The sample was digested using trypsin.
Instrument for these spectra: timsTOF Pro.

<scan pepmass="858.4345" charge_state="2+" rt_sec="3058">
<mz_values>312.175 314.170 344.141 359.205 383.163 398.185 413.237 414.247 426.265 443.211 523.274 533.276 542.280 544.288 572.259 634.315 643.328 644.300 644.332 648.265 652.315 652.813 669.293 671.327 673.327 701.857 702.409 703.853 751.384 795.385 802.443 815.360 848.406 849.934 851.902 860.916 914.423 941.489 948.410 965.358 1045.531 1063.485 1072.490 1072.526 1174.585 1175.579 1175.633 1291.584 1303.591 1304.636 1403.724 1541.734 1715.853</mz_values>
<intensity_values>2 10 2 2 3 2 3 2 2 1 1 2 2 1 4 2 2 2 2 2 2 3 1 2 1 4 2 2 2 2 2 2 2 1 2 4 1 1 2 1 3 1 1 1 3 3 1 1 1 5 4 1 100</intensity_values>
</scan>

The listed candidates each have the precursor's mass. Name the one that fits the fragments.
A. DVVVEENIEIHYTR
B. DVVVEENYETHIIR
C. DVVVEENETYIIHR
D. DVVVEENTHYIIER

Option C.

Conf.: 0.99
Ions assigned: 312.18 (y_2) | 314.17 (b_3) | 413.24 (b_4) | 523.27 (y_8^2) | 542.28 (b_5) | 643.33 (a_6) | 652.32 (y_10^2) | 652.81 (y_10^2+i) | 671.33 (b_6) | 701.86 (y_11^2) | 751.38 (y_12^2) | 802.44 (y_6) | 849.93 (p-NH3^2) | 914.42 (b_8) | 1045.53 (y_8) | 1174.59 (y_9) | 1175.58 (y_9+i) | 1291.58 (b_11) | 1541.73 (b_13) | 1715.85 (p)